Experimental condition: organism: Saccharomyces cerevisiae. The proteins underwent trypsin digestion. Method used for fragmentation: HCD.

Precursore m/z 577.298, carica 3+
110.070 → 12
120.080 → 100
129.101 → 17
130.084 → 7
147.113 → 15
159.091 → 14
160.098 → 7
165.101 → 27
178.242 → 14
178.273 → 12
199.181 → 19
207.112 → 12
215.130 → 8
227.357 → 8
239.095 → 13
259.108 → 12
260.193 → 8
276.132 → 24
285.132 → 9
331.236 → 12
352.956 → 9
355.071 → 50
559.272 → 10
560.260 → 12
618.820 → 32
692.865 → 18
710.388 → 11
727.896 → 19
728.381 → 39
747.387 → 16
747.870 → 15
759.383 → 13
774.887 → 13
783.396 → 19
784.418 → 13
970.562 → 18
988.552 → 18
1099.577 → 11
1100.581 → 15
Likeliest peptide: FQAFHEFQNLHALK
Assignment confidence: secure, 99%
Alternative assignments: -
Molecular formula: C82H116N22O20 | Theoretical neutral mass: 1728.8736 Da | Backbone bonds with an ion: 7 of 13 | Measured neutral mass: 1728.872 Da | Order not fixed by the main ion series: F1-Q2, A3-F4, F7-H11
Fragment annotation: {"imm H": 110.07, "imm F": 120.08, "y1-H2O+": 129.10, "y1-NH3+": 130.08, "y1+": 147.11, "b2-NH3+": 259.11, "y2+": 260.19, "b2+": 276.13, "y3+": 331.24, "y10++": 618.82, "b13-H2O++": 783.40, "y8+": 970.56, "y9+": 1099.58, "y9+ isotope": 1100.58}